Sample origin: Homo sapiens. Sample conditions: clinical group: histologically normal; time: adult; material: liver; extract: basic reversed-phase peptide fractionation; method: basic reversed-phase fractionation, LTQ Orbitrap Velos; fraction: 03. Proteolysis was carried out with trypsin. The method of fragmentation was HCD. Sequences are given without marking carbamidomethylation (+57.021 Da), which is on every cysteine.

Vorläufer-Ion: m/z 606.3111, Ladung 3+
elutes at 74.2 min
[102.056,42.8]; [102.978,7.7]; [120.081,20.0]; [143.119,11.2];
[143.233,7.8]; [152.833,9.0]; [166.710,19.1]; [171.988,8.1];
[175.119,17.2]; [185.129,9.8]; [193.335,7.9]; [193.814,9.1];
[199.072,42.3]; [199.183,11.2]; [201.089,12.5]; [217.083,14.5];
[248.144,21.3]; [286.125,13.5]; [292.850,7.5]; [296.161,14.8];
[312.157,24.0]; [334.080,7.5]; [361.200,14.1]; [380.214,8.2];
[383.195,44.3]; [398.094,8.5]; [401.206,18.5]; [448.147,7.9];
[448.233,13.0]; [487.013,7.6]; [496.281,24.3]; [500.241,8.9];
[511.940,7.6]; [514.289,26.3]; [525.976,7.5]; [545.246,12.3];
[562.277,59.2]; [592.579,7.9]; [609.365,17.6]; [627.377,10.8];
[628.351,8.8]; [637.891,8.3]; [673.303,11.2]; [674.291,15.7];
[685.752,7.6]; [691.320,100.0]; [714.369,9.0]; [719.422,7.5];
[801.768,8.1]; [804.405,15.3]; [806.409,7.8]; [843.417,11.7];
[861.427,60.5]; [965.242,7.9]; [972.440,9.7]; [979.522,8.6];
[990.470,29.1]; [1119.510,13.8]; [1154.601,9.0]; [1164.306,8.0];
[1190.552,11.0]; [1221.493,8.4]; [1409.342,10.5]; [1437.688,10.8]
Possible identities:
1. ESLALIAEQ(+0.98)GLENSWR - 99%
PTMs: deamidation on Q9
Intensity explained: 64%
Protein's organism: Homo sapiens
Measured neutral mass: 1815.911 Da
Order not shown by the fragments: E1-S2, L3-A4
Fragment assignments: {"y5+": 691.32, "y7+": 861.43, "y4+": 562.28, "b4-H2O+": 383.20, "a1+": 102.06, "b2-H2O+": 199.07, "y8+": 990.47, "b5+": 514.29, "b5-H2O+": 496.28, "b3-H2O+": 312.16, "b4+": 401.21, "b6-H2O+": 609.37, "y1+": 175.12, "y5-NH3+": 674.29, "y6+": 804.41, "b2+": 217.08, "y2+": 361.20, "y9+": 1119.51, "y3+": 448.23, "int AE": 201.09, "y4-NH3+": 545.25, "y7-H2O+": 843.42, "y5-H2O+": 673.30, "y10+": 1190.55, "b6+": 627.38, "int LA": 185.13}